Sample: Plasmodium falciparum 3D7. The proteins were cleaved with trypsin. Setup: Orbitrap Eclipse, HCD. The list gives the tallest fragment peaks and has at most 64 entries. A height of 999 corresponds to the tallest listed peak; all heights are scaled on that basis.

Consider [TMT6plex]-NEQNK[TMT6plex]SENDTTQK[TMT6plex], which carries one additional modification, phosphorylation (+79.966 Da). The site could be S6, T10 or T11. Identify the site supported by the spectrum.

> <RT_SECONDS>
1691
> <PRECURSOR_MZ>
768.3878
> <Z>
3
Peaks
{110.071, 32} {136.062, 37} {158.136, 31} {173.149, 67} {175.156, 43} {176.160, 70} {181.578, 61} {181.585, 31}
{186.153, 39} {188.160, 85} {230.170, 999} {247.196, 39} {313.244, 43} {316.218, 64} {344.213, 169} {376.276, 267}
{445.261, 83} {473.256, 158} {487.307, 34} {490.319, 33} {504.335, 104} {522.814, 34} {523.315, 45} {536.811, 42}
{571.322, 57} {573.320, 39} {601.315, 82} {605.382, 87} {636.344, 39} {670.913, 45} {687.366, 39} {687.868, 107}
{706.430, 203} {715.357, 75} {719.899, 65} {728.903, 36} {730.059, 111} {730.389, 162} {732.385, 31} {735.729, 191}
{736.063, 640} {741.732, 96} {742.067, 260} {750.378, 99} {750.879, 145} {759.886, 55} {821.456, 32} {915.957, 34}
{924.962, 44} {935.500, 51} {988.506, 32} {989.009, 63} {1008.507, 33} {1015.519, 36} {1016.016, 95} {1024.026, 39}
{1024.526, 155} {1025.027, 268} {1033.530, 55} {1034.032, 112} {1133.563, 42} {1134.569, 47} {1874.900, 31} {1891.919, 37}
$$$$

The modification is on S6: [TMT6plex]-NEQNK[TMT6plex]S[Phospho]ENDTTQK[TMT6plex]. On the basis of y4 at 706.430, y5 at 821.456 and y6 at 935.500, the site that fits is S6, not T10. Ion(s) y3 at 605.382, y4 at 706.430 and y6 at 935.500: match for S6, no match for T11.

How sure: 99%
Fragment assignments: 230.17 cleaved tag; 376.28 y1; 706.43 y4; 735.73 p-98^3; 344.21 b1; 473.26 b2; 750.88 b9-98^2 isotope; 504.34 y2; 750.38 b9-98^2; 605.38 y3; 445.26 a2; 601.32 b3; 715.36 b4; 316.22 a1; 571.32 b6-98^2; 935.50 y6; 1134.57 y8-98 isotope; 536.81 b5^2; 1133.56 y8-98; 687.37 a4; 573.32 a3; 487.31 y2-17; 915.96 y11^2; 821.46 y5